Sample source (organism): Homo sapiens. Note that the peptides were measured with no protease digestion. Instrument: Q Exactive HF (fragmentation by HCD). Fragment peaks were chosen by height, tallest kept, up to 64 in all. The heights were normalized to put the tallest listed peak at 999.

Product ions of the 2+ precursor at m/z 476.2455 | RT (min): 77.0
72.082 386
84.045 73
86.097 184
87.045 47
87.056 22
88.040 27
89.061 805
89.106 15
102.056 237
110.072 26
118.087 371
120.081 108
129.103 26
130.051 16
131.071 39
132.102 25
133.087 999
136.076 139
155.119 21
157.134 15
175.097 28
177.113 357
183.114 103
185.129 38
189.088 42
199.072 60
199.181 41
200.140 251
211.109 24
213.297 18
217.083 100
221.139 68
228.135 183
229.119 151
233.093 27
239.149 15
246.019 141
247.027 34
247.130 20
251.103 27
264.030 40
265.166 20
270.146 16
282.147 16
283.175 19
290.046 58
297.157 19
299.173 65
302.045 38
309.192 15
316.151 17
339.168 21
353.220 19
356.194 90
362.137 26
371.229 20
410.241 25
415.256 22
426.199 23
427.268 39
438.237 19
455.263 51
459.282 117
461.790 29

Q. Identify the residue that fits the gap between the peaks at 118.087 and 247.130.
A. Delta = 129.043; match: glutamate (E) (residue mass 129.043).

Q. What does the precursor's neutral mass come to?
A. Evaluating 2 × (m/z − 1.00728) gives 950.476 Da.

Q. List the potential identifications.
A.
#1 NLAGVYSEV (0.99)

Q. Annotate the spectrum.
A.
  118.087 y1
  247.130 y2
  228.135 b2
  299.173 b3
  356.194 b4
  455.263 b5
  229.119 y2-H2O
  316.151 y3-H2O
  211.109 b2-NH3
  282.147 b3-NH3
  339.168 b4-NH3
  438.237 b5-NH3
  87.056 a1
  200.140 a2
  427.268 a5
  72.082 imm(V)
  84.045 imm(E-H2O)
  86.097 imm(L/I)
  102.056 imm(E)
  136.076 imm(Y)

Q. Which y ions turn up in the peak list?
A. y1 and y2.

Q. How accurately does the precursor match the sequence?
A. The expected m/z is 476.2427, making the error +5.8 ppm.

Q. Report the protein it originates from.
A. Developmentally-regulated GTP-binding protein 1 (DRG1, Q9Y295), residues 83 to 91.